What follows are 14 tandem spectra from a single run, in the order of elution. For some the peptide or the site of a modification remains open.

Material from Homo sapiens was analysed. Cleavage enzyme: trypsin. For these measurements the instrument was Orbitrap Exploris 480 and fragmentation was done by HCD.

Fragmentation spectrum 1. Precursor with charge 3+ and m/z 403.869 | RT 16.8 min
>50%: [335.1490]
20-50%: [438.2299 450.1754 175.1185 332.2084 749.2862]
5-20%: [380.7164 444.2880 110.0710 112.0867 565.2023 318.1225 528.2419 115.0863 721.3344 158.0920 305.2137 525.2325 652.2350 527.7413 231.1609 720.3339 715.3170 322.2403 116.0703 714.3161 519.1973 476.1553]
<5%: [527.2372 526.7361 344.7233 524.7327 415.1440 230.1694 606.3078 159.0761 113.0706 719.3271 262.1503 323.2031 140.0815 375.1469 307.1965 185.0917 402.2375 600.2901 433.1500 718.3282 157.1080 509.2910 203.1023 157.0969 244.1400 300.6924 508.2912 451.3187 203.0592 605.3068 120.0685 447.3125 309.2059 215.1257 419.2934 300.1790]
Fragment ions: imm R-NH3 = 112.0867, int PS-CO = 157.0969, y1-H2O = 157.1080, y1-NH3 = 158.0920, y1 = 175.1185, int PS = 185.0917, b1++ = 231.1609, tag ion = 305.2137, y2-NH3 = 318.1225, b3++ = 323.2031, y2 = 335.1490, y6++ = 375.1469, b4++ = 380.7164, int PSN[Deamidated]D = 415.1440, y3-NH3 = 433.1500, b5++ = 438.2299, y3 = 450.1754, y4 = 565.2023, y5 = 652.2350, y6 = 749.2862
Potential peptides:
1) [TMTpro]-RPSN[Deamidated]DC[Carbamidomethyl]R (0.99)
PTMs: a TMTpro tag on the N-terminus, deamidation on N4 and carbamidomethylation on C6
Protein: Sushi domain-containing protein 2 (SUSD2, Q9UGT4)
Protein's organism: Homo sapiens

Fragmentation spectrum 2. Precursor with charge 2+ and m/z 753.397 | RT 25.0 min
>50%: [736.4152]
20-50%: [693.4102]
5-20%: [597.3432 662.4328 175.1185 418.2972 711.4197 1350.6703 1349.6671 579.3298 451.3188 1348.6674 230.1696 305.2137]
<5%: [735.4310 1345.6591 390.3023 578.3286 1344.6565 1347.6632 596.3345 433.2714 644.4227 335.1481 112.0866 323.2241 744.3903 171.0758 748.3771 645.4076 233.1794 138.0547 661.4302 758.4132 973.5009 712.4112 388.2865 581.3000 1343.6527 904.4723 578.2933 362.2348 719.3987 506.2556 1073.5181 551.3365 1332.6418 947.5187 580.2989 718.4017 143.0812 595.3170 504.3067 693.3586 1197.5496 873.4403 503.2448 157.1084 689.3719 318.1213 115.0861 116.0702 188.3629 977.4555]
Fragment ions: imm R-NH3 = 112.0866, tag ion = 305.2137, b1 = 433.2714, y1 = 451.3188, b2 = 504.3067, prec-H2O++ = 744.3903, b4 = 748.3771, y3 = 758.4132, y4 = 873.4403, b5 = 904.4723, y6 = 1073.5181
Potential peptides:
1) [TMTpro]-QAEDRC[Trioxidation]K[TMTpro] (0.40)

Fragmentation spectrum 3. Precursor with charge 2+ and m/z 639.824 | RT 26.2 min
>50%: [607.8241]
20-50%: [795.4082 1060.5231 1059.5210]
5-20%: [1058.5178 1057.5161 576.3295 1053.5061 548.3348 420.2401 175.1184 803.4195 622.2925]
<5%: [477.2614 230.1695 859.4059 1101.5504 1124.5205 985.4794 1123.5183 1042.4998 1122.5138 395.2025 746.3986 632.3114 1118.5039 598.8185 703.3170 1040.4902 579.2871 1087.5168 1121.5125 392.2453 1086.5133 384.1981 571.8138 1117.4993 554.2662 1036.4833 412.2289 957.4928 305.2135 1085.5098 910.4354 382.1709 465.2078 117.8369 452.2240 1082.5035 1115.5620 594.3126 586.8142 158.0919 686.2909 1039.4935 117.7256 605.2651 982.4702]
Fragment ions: y1-NH3 = 158.0919, y1 = 175.1184, tag ion = 305.2135, a1 = 392.2453, y4-CH4SO = 412.2289, b1 = 420.2401, b2 = 477.2614, a3 = 548.3348, b3 = 576.3295, prec-CH4SO++ = 607.8241, y7-NH3 = 686.2909, y7 = 703.3170, b5 = 746.3986, y9-CH4SO = 795.4082, b6 = 803.4195, y9 = 859.4059, b8 = 957.4928, b9-H2O = 1086.5133, b9-H2O isotope = 1087.5168
Potential peptides:
1) [TMTpro]-DGVP[Oxidation]GGPGM[Oxidation]R (0.45)
2) [TMTpro]-DGVP[Oxidation]GGP[Oxidation]GMR (0.25)

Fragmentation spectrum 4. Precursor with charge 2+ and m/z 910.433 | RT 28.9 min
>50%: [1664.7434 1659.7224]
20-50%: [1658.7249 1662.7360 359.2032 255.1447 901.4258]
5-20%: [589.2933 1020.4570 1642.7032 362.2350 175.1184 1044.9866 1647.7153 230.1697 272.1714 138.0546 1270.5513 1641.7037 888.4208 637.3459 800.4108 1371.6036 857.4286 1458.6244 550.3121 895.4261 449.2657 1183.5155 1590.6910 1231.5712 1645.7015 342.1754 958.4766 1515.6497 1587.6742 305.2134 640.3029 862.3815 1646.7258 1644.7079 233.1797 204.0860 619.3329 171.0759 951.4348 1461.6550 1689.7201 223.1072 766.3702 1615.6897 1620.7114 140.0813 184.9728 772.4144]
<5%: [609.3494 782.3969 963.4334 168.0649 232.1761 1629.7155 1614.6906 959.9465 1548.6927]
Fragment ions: y1 = 175.1184, y2-NH3 = 255.1447, y2 = 272.1714, tag ion = 305.2134, y3-NH3 = 342.1754, y3 = 359.2032, b1 = 362.2350, b2 = 449.2657, b3 = 550.3121, y5 = 589.2933, a4 = 609.3494, b4-H2O = 619.3329, b4 = 637.3459, a5 = 772.4144, b5-H2O = 782.3969, b5 = 800.4108, b6 = 857.4286, y8 = 862.3815, prec-H2O++ = 901.4258, b7 = 958.4766, y9 = 963.4334, y10 = 1020.4570, y11 = 1183.5155, b10 = 1231.5712, y12 = 1270.5513, y13 = 1371.6036, y14 = 1458.6244, b12 = 1461.6550, b13 = 1548.6927
Potential peptides:
1) [TMTpro]-GSTSYGTGSETESPR (0.99)
PTMs: a TMTpro tag on the N-terminus
Protein: Fibrinogen alpha chain (FGA, P02671)
Protein's organism: Homo sapiens
Cleavage: one end was not made by the enzyme

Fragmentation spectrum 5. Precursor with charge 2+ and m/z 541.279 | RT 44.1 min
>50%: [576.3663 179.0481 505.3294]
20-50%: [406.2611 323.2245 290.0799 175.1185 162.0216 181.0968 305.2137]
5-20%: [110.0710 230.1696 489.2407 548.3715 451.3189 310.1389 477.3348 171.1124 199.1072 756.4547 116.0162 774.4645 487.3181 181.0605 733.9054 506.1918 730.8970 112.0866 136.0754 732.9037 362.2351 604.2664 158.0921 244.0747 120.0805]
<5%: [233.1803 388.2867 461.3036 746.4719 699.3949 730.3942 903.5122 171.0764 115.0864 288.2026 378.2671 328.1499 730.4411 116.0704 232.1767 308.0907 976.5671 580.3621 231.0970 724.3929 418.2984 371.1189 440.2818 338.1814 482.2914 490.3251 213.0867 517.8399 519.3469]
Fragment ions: int VA = 171.1124, y1 = 179.0481, int PT-H2O = 181.0968, int PT = 199.1072, int TE-H2O = 213.0867, int TE = 231.0970, y2-H2O = 290.0799, tag ion = 305.2137, y2 = 308.0907, int PTE-H2O = 310.1389, int PTE = 328.1499, a1 = 378.2671, b1 = 406.2611, a2 = 477.3348, b2-H2O = 487.3181, b2 = 505.3294, y4 = 506.1918, a3 = 548.3715, b3 = 576.3663, a5 = 746.4719, b5-H2O = 756.4547, b5 = 774.4645, b6 = 903.5122
Potential peptides:
1) [TMTpro]-TVAPTEC[Carbamidomethyl] (0.95)
PTMs: a TMTpro tag on the N-terminus and carbamidomethylation on C7
Cleavage: one end was not made by the enzyme

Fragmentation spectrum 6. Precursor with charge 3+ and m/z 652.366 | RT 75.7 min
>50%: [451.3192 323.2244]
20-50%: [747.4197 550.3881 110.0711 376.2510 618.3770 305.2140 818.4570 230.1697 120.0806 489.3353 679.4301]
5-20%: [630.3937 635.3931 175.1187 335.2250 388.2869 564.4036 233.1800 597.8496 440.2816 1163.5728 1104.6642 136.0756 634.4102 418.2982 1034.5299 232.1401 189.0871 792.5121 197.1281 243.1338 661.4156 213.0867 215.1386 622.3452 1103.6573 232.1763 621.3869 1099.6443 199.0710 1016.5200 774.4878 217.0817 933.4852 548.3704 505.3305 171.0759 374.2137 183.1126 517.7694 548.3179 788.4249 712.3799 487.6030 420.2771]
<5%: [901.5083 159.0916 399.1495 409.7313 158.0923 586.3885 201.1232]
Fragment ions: int N[Deamidated]T-CO = 189.0871, int N[Deamidated]T-H2O = 199.0710, int LE-CO = 215.1386, int N[Deamidated]T = 217.0817, int LE = 243.1338, tag ion = 305.2140, b1 = 376.2510, y1 = 451.3192, b2 = 489.3353, y2 = 550.3881, b3 = 618.3770, y3-H2O = 661.4156, y3 = 679.4301, b4 = 747.4197, y4 = 792.5121, b5 = 818.4570, b6 = 933.4852, b7-H2O = 1016.5200, b7 = 1034.5299, b8 = 1163.5728
Potential peptides:
1) [TMTpro]-ALEEAN[Deamidated]TELEVK[TMTpro] (0.99)
PTMs: a TMTpro tag on the N-terminus, deamidation on N6 and a TMTpro tag on K12
Protein: Keratin, type I cytoskeletal 17 (KRT17, Q04695)
Protein's organism: Homo sapiens

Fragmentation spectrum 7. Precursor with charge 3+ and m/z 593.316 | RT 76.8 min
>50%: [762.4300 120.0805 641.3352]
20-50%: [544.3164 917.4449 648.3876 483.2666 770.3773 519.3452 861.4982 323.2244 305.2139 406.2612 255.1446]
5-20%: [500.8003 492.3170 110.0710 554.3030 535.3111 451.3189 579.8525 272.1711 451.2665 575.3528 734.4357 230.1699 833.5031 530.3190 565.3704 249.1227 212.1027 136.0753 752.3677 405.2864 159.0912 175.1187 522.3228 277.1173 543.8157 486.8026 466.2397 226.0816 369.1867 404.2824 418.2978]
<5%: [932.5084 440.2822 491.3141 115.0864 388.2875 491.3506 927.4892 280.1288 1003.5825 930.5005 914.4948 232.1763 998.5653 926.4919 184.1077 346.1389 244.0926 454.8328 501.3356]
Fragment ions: imm F = 120.0805, y1 = 175.1187, int PN-CO = 184.1077, int PN = 212.1027, int EN-H2O = 226.0816, int EN = 244.0926, int FE-CO = 249.1227, y2-NH3 = 255.1446, y2 = 272.1711, int FE = 277.1173, tag ion = 305.2139, y3-NH3 = 369.1867, b1 = 406.2612, y4-NH3 = 466.2397, y4 = 483.2666, a2 = 491.3506, b2-H2O = 501.3356, b2 = 519.3452, y5 = 554.3030, y6 = 641.3352, b3 = 648.3876, a4 = 734.4357, y7-H2O = 752.3677, b4 = 762.4300, y7 = 770.3773, a5 = 833.5031, b5 = 861.4982, y8 = 917.4449
Potential peptides:
1) [TMTpro]-TIENVFESAPNPR (0.99)
PTMs: a TMTpro tag on the N-terminus
Protein: Collagen alpha-3(VI) chain (COL6A3, P12111)
Protein's organism: Homo sapiens
Cleavage: one end was not made by the enzyme

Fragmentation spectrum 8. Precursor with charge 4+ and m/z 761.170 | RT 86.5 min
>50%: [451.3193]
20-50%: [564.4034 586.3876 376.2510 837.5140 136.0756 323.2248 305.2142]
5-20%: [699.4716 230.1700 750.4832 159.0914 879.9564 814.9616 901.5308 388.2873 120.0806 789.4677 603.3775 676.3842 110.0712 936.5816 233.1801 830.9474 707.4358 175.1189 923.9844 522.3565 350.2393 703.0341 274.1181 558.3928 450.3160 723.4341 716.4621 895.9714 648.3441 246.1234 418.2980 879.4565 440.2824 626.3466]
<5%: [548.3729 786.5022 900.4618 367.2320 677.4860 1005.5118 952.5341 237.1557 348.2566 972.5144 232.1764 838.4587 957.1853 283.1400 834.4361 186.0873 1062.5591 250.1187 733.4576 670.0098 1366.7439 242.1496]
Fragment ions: imm Y = 136.0756, tag ion = 305.2142, y1 = 451.3193, y2 = 522.3565, b3 = 676.3842, y4 = 707.4358, b4 = 789.4677, b5 = 952.5341
Potential peptides:
1) [TMTpro]-EEIIYEC[Carbamidomethyl]DK[TMTpro]GYILVGQAK[TMTpro] selected as M+1 (0.30)
2) [TMTpro]-EEIIYEC[Carbamidomethyl]DK[TMTpro]GYILVGQ[Deamidated]AK[TMTpro] (0.15)

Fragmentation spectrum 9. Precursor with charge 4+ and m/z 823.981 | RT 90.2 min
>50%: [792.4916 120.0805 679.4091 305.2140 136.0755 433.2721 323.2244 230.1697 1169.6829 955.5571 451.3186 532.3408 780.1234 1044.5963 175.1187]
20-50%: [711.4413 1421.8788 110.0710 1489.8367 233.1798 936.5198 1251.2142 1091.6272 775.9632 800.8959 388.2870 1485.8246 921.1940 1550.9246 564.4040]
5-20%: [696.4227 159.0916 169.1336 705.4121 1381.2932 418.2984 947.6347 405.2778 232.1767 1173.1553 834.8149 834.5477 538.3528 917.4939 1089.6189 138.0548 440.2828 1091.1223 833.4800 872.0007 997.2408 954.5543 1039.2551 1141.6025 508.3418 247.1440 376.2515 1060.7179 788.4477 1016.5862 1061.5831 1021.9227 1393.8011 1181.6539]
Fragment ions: imm F = 120.0805, imm Y = 136.0755, y1 = 175.1187, int VF = 247.1440, tag ion = 305.2140, a1 = 405.2778, b1 = 433.2721, b2 = 532.3408, b3 = 679.4091, y9++ = 711.4413, y10++ = 775.9632, y14+++ = 780.1234, int PE[Methyl]K[TMTpro]D = 788.4477, b4 = 792.4916, y11++ = 833.4800, y4 = 834.5477, b9++ = 872.0007, int PE[Methyl]K[TMTpro]DE = 917.4939, y17+++ = 921.1940, b10++ = 936.5198, y5 = 947.6347, b5 = 955.5571, y6 = 1060.7179, y14++ = 1169.6829, y15++ = 1251.2142, y17++ = 1381.2932, y9 = 1421.8788, y10 = 1550.9246
Potential peptides:
1) [TMTpro]-QVFLYPE[Methyl]K[TMTpro]DEPTYILNIK[TMTpro]R (0.50)
2) [TMTpro]-QVFLYPEK[TMTpro]D[Methyl]EPTYILNIK[TMTpro]R (0.40)
Protein: Apolipoprotein B-100 (APOB, P04114)
Protein's organism: Homo sapiens

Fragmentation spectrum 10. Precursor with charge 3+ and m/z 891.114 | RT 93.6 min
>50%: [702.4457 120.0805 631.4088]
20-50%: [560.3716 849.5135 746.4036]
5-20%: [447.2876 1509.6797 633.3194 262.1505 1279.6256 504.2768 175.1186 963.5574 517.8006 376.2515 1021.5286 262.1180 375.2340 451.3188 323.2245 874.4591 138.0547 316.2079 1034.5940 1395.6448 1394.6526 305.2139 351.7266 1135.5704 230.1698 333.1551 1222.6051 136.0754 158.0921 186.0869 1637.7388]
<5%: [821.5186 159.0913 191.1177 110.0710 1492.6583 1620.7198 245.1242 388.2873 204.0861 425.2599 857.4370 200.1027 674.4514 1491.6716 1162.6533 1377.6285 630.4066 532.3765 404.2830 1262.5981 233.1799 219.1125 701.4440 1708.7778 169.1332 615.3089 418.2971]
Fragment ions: imm F = 120.0805, y1-NH3 = 158.0921, y1 = 175.1186, int NA = 186.0869, int AF-CO = 191.1177, int AQ = 200.1027, int AF = 219.1125, y2-NH3 = 245.1242, int FN = 262.1180, y2 = 262.1505, tag ion = 305.2139, int AFN = 333.1551, y3 = 375.2340, b1 = 376.2515, b2 = 447.2876, y4 = 504.2768, a3 = 532.3765, b3 = 560.3716, y5-H2O = 615.3089, b4 = 631.4088, y5 = 633.3194, a5 = 674.4514, b5 = 702.4457, y6 = 746.4036, a6 = 821.5186, b6 = 849.5135, y7-NH3 = 857.4370, y7 = 874.4591, b7 = 963.5574, y8 = 1021.5286, b8 = 1034.5940, y9 = 1135.5704, b9 = 1162.6533, y10 = 1222.6051, y11-NH3 = 1262.5981, y11 = 1279.6256, y12-NH3 = 1377.6285, y12 = 1394.6526, y12 isotope = 1395.6448, y13-H2O = 1491.6716, y13-NH3 = 1492.6583, y13 = 1509.6797, y14-NH3 = 1620.7198, y14 = 1637.7388, y15 = 1708.7778
Potential peptides:
1) [TMTpro]-AALAAFNAQN[Deamidated]N[Deamidated]GSNFQLEEISR (0.99)
PTMs: a TMTpro tag on the N-terminus, deamidation on N10 and deamidation on N11
Protein: Alpha-2-HS-glycoprotein (AHSG, P02765)
Protein's organism: Homo sapiens

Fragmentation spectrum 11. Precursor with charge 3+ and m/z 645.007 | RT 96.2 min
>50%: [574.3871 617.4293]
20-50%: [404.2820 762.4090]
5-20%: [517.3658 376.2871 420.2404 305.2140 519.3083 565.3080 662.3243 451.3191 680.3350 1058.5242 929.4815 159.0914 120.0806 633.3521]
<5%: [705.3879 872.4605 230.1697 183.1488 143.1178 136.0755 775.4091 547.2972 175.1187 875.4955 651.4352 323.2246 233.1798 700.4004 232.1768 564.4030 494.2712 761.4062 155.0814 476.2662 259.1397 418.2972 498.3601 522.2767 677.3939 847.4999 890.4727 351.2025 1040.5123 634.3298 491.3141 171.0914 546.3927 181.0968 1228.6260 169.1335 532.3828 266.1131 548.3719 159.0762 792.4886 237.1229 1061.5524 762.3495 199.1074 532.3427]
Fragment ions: imm F = 120.0806, imm W = 159.0914, y1 = 175.1187, y2-NH3 = 259.1397, tag ion = 305.2140, b1 = 420.2404, a2 = 491.3141, y4 = 494.2712, b2 = 519.3083, y5-H2O = 547.2972, y5 = 565.3080, y6 = 662.3243, a3 = 677.3939, b3 = 705.3879, b4 = 762.4090, y7 = 775.4091, a5 = 847.4999, y8 = 872.4605, b5 = 875.4955, y9 = 929.4815, y10-H2O = 1040.5123, y10 = 1058.5242, b7 = 1061.5524, y12 = 1228.6260
Potential peptides:
1) [TMTpro]-DVWGIEGPID[Dehydrated]AAFTR (0.80)

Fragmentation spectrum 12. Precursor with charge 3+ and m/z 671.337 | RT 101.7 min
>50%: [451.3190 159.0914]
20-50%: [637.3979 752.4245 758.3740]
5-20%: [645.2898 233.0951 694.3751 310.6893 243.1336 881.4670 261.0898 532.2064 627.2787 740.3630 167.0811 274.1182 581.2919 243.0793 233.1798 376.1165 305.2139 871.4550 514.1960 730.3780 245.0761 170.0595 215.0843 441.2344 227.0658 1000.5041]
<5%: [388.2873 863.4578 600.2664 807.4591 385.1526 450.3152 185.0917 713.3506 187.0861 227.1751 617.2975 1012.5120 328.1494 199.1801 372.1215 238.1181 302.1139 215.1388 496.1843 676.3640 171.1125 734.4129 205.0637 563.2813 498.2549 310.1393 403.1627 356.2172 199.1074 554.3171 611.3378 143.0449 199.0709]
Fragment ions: imm W = 159.0914, int PT-CO = 171.1125, int PT = 199.1074, int LL-CO = 199.1801, b2 = 205.0637, int EL-CO = 215.1388, int ED-H2O = 227.0658, int LL = 227.1751, int EM-CO = 233.0951, b3-CH4SO = 238.1181, int EM-H2O = 243.0793, int EL = 243.1336, int ED = 245.0761, int EM = 261.0898, a3 = 274.1182, b3 = 302.1139, tag ion = 305.2139, int PTE-H2O = 310.1393, y2-NH3++ = 310.6893, int PTE = 328.1494, int ELL = 356.2172, int MED = 376.1165, b4-H2O = 385.1526, b4 = 403.1627, y4++ = 441.2344, y1 = 451.3190, b5-H2O = 514.1960, b5 = 532.2064, int PTELL = 554.3171, b6-CH4SO = 581.2919, a6 = 617.2975, b6-H2O = 627.2787, y2 = 637.3979, b6 = 645.2898, b7-CH4SO = 694.3751, a7 = 730.3780, y3-H2O = 734.4129, b7-H2O = 740.3630, y3 = 752.4245, b7 = 758.3740, b8-CH4SO = 807.4591, y4-H2O = 863.4578, b8 = 871.4550, y4 = 881.4670, b9 = 1000.5041, y5 = 1012.5120
Potential peptides:
1) M[Oxidation]GPTELLIEMEDWK[TMTpro] (0.95)
2) MGP[Oxidation]TELLIEMEDWK[TMTpro] (0.05)
PTMs: oxidation on M1 and a TMTpro tag on K14
Protein: Fibrinogen beta chain (FGB, P02675)
Protein's organism: Homo sapiens

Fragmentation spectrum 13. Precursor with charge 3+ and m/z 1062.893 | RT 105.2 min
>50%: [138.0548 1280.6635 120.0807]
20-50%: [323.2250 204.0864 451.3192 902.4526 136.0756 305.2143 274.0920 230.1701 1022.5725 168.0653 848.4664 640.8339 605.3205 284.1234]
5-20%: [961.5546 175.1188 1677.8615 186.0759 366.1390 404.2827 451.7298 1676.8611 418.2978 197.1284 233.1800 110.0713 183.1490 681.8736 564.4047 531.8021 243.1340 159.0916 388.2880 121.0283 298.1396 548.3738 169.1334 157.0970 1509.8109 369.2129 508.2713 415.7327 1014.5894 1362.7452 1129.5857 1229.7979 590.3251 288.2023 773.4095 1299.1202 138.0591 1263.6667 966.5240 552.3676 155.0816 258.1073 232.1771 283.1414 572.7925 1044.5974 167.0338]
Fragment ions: imm F = 120.0807, imm Y = 136.0756, y1 = 175.1188, int PEG = 284.1234, tag ion = 305.2143, b1 = 404.2827, y5 = 590.3251, y11++ = 640.8339, b5 = 848.4664, b6 = 961.5546, b7-H2O = 1044.5974, b9 = 1263.6667, y11 = 1280.6635, b10 = 1362.7452, b11 = 1509.8109, y15 = 1676.8611, y15 isotope = 1677.8615
Potential peptides:
1) [TMTpro]-VDLSELTSNVFPEGLPPSYVFVSTQR selected as M+1 (0.90)
PTMs: a TMTpro tag on the N-terminus
Protein: Collagen alpha-1(XXI) chain (COL21A1, Q96P44)
Protein's organism: Homo sapiens

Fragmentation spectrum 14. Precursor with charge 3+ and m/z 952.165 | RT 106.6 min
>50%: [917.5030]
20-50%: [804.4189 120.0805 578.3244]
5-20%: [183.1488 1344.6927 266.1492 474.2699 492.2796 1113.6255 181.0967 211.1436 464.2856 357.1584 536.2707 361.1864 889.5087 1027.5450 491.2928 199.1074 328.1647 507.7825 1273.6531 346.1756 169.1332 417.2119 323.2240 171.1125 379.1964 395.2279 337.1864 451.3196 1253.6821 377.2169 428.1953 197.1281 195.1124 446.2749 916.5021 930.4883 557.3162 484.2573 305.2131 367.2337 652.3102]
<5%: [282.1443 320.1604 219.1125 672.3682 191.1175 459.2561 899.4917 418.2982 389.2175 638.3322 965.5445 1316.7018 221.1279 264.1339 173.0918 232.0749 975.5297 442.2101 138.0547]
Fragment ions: imm F = 120.0805, int PV-CO = 169.1332, int PT-CO = 171.1125, y2-H2O = 173.0918, int PT-H2O = 181.0967, int LP-CO = 183.1488, int FA-CO = 191.1175, int PP = 195.1124, int PV = 197.1281, int PT = 199.1074, int LP = 211.1436, int FA = 219.1125, int C[Carbamidomethyl]A = 232.0749, int PPS-H2O = 264.1339, int PPS = 282.1443, tag ion = 305.2131, y3-H2O = 320.1604, int PTF-H2O = 328.1647, int PTF = 346.1756, int PVC[Carbamidomethyl] = 357.1584, int PPPS = 379.1964, int PPSI = 395.2279, int PTFA = 417.2119, int PVC[Carbamidomethyl]A = 428.1953, int C[Carbamidomethyl]API = 442.2101, int IPTF = 459.2561, int PIIC[Carbamidomethyl] = 484.2573, b1 = 491.2928, int PPPSI = 492.2796, y5 = 536.2707, b2 = 578.3244, int PVC[Carbamidomethyl]API = 638.3322, b4 = 804.4189, a5 = 889.5087, b5-H2O = 899.4917, b5 = 917.5030, y9 = 930.4883, y10 = 1027.5450, b7 = 1113.6255, b8 = 1273.6531, a9 = 1316.7018, b9 = 1344.6927
Potential peptides:
1) [TMTpro]-WSPELPVC[Carbamidomethyl]APIIC[Carbamidomethyl]PPPSIPTFAT (0.90)
PTMs: a TMTpro tag on the N-terminus, carbamidomethylation on C8 and carbamidomethylation on C13
Protein: Beta-2-glycoprotein 1 (APOH, P02749)
Protein's organism: Homo sapiens
Cleavage: one end was not made by the enzyme